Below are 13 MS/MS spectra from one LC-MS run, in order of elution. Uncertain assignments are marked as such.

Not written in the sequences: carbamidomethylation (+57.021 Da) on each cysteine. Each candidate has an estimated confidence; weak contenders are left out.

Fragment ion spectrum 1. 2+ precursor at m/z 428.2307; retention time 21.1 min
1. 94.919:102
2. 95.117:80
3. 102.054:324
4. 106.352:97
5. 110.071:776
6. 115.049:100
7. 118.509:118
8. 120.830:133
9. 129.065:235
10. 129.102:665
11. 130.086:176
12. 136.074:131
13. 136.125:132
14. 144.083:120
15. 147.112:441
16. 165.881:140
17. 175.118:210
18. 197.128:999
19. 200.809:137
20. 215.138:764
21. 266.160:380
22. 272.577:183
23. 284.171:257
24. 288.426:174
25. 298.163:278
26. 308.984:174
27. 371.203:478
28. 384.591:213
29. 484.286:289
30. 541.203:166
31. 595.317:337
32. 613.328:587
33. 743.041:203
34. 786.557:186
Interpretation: EIELSHK
Chance of being right: 95%
Other contenders: none
Calculated mass: 854.4498 Da
Cleavages seen: 5 of 6
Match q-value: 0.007
Measured neutral mass: 854.447 Da
Assigned peaks: a1+ (102.054), H immonium (110.071), y1-H2O+ (129.102), y1-NH3+ (130.086), y1+ (147.112), a2+ (215.138), y2-H2O+ (266.160), y2+ (284.171), y5-H2O++ (298.163), y3+ (371.203), y4+ (484.286), y5-H2O+ (595.317), y5+ (613.328)

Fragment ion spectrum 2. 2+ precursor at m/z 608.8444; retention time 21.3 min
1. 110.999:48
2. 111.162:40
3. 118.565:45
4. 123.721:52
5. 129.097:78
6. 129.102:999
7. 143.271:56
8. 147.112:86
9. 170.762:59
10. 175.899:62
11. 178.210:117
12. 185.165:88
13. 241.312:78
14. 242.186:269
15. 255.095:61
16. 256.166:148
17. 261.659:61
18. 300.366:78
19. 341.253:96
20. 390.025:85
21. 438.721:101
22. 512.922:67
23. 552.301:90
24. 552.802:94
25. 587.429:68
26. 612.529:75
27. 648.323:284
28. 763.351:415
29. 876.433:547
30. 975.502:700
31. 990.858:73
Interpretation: LKVIDAKNCR
Chance of being right: 95%
Other contenders: none
Calculated mass: 1215.6758 Da
Cleavages seen: 5 of 9
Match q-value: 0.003
Measured neutral mass: 1215.674 Da
Assigned peaks: b2+ (242.186), b3+ (341.253), y7++ (438.721), y9++ (552.301), y9++ iso1 (552.802), y5+ (648.323), y6+ (763.351), y7+ (876.433), y8+ (975.502)

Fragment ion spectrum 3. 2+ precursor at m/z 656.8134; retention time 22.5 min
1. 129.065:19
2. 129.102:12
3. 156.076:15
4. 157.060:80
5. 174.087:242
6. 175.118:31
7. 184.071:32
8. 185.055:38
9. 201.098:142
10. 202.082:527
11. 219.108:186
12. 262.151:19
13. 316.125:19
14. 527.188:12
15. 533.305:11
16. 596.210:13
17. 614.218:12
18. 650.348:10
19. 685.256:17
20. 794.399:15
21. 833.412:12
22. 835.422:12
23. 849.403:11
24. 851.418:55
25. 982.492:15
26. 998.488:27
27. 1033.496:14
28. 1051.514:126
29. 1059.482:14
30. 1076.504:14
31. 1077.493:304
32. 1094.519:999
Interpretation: unidentified
Measured neutral mass: 1311.612 Da

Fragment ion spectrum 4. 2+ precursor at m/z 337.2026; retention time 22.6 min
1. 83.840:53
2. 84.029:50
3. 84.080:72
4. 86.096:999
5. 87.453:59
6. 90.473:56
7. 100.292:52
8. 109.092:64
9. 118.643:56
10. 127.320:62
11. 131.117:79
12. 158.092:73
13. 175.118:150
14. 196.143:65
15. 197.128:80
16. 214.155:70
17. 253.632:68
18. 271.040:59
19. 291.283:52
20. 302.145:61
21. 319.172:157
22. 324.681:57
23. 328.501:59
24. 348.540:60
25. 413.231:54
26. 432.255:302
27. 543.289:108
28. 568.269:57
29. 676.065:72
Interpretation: no reliable match
Measured neutral mass: 672.391 Da

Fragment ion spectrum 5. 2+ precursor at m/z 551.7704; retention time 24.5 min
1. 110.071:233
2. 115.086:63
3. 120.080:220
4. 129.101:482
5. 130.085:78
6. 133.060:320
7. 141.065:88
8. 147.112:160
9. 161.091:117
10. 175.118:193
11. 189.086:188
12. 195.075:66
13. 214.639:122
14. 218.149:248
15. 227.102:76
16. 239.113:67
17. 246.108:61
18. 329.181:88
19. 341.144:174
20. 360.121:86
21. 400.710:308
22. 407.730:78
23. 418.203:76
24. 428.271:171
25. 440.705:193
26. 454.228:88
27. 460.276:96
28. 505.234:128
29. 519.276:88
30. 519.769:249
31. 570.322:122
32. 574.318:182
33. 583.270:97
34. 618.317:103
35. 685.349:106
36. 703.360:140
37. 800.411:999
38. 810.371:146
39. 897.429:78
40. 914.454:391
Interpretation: no peptide assigned
Measured neutral mass: 1101.526 Da

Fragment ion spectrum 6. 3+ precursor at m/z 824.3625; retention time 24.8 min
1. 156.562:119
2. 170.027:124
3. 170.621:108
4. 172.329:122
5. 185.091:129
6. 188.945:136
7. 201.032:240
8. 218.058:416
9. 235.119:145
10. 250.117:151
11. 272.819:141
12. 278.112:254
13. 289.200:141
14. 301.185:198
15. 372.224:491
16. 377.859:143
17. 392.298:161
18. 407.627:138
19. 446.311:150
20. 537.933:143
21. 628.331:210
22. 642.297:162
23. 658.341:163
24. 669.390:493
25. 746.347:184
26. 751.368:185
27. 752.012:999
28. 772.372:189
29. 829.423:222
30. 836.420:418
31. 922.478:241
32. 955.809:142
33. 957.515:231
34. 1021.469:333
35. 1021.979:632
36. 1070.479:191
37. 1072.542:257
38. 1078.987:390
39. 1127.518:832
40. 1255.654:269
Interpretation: no peptide assigned
Measured neutral mass: 2470.066 Da

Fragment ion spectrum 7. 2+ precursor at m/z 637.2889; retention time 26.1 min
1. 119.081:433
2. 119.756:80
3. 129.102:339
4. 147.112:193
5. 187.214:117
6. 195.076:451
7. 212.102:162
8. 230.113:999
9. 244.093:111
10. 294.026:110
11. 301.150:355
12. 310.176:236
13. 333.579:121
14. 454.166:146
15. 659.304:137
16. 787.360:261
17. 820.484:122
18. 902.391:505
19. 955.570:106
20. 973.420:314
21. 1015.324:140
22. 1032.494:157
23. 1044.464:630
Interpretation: unknown
Measured neutral mass: 1272.563 Da

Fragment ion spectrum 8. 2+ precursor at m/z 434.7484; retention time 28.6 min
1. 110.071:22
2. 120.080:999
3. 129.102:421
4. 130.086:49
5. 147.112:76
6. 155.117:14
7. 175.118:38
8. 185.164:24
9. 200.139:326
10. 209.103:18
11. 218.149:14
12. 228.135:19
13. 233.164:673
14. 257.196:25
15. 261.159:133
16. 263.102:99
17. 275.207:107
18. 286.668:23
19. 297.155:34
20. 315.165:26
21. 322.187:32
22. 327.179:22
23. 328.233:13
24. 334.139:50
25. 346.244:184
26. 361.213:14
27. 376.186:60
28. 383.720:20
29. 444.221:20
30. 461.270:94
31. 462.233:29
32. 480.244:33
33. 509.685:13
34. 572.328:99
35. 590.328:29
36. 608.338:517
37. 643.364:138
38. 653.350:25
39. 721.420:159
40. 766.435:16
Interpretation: FLFDAKK
Chance of being right: 98%
Other contenders: none
Calculated mass: 867.4854 Da
Cleavages seen: 6 of 6
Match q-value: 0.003
Measured neutral mass: 867.482 Da
Assigned peaks: F immonium (120.080), y1-H2O+ (129.102), y1-NH3+ (130.086), y1+ (147.112), internal AK (200.139), a2+ (233.164), y2-H2O+ (257.196), b2+ (261.159), internal FD (263.102), y2+ (275.207), internal DAK (315.165), y3-H2O+ (328.233), internal FDA (334.139), y3+ (346.244), y6++ (361.213), internal LFD (376.186), y4+ (461.270), internal FDAK (462.233), y5-H2O+ (590.328), y5+ (608.338), y6+ (721.420)

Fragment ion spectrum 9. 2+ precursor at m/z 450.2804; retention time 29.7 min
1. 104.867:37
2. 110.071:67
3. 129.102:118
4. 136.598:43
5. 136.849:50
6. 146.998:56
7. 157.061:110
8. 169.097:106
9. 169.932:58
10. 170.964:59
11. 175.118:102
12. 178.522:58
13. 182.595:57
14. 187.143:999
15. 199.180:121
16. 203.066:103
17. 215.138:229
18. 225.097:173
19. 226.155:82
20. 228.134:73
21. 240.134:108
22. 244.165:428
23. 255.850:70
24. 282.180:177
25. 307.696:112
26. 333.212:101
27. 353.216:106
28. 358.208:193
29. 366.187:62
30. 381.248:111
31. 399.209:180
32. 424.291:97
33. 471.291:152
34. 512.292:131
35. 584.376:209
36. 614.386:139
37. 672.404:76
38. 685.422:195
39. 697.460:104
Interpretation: ITITLNPK
Chance of being right: 75%
Other contenders: none
Measured neutral mass: 898.546 Da
Assigned peaks: y1-H2O+ (129.102), a2+ (187.143), b2+ (215.138), y2-H2O+ (226.155), internal LN (228.134), y2+ (244.165), y3+ (358.208), y4+ (471.291), y6+ (685.422)

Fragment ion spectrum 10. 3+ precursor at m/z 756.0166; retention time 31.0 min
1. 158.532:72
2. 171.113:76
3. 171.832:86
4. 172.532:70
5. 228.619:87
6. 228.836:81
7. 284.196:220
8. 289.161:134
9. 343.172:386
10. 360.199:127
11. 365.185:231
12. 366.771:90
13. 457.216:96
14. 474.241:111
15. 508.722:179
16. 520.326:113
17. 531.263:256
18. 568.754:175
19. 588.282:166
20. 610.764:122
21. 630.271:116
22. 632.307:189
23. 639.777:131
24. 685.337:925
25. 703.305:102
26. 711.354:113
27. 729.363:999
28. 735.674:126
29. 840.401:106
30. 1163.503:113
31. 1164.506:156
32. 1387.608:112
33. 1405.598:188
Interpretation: unassigned
Measured neutral mass: 2265.028 Da

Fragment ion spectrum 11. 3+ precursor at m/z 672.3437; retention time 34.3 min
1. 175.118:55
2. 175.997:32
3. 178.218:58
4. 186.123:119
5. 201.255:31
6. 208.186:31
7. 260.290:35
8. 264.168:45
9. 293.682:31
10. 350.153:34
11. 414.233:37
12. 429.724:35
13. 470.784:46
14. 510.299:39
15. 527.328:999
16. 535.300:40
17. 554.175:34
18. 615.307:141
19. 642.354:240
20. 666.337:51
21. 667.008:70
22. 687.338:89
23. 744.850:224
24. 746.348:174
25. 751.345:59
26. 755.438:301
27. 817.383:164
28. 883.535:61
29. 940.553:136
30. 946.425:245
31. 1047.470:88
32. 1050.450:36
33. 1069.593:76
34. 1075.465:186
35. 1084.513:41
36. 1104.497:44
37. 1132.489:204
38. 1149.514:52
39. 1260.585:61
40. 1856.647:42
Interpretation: unassigned
Measured neutral mass: 2014.009 Da

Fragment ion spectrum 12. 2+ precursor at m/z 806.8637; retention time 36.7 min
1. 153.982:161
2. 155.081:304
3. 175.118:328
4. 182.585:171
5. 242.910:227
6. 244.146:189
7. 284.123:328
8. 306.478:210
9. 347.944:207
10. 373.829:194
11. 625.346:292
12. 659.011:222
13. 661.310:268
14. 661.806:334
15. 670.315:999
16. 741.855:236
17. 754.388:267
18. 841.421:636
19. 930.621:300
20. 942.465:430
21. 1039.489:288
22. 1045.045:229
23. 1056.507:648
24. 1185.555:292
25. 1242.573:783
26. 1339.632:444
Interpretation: no peptide assigned
Measured neutral mass: 1611.713 Da

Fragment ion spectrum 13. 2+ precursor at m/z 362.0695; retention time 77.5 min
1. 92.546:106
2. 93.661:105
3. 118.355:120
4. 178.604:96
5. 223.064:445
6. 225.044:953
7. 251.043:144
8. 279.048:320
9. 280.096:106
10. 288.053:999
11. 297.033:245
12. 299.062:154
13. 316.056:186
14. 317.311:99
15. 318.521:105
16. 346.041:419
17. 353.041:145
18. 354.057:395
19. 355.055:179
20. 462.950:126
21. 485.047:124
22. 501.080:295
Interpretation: not identified
Measured neutral mass: 722.124 Da

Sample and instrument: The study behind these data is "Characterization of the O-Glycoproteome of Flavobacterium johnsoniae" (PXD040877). organism=Flavobacterium johnsoniae UW101. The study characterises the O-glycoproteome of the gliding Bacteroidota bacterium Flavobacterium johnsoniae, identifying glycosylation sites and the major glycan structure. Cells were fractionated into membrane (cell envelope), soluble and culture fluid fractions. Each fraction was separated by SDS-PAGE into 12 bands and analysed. Sample conditions: strain: UW101; extract: SDS-PAGE gel bands, trypsin digest. Proteins were proteolysed with trypsin. The mass spectrometer was Orbitrap Fusion Lumos.